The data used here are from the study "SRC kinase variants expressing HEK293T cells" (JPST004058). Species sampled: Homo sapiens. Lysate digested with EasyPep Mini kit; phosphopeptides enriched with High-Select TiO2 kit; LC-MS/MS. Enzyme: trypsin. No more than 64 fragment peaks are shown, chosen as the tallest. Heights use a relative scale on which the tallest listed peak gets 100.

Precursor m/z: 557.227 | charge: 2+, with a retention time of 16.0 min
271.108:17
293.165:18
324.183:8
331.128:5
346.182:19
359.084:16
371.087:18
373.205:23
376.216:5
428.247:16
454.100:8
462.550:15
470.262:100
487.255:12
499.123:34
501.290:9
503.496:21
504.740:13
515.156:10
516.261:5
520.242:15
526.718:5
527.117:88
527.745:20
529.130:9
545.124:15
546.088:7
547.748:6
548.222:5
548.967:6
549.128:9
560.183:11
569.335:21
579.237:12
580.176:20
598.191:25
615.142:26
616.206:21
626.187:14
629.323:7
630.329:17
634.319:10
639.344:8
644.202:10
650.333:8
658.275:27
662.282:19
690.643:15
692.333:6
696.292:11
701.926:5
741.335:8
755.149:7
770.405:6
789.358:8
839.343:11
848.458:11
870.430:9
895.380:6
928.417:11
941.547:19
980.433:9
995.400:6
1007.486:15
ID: EGDY(ph)VPPEK (prob. 0.90)
Formula: C46H69N10O20P | Theoretical neutral mass: 1112.4427 Da | Intensity explained: 31% | Bonds covered: 3 of 8 | Protein match: Pescadillo homolog (PES1, O00541) | Protein positions: 431-439 | Taxon: Homo sapiens | Precursor neutral mass: 1112.439 Da
Interpreted peaks:
373.205	y3
470.262	y4
569.335	y5
545.124	b4
644.202	b5
527.117	b4-H2O
626.187	b5-H2O
616.206	a5
548.222	prec-H2O++
515.156	GDY(ph)V internal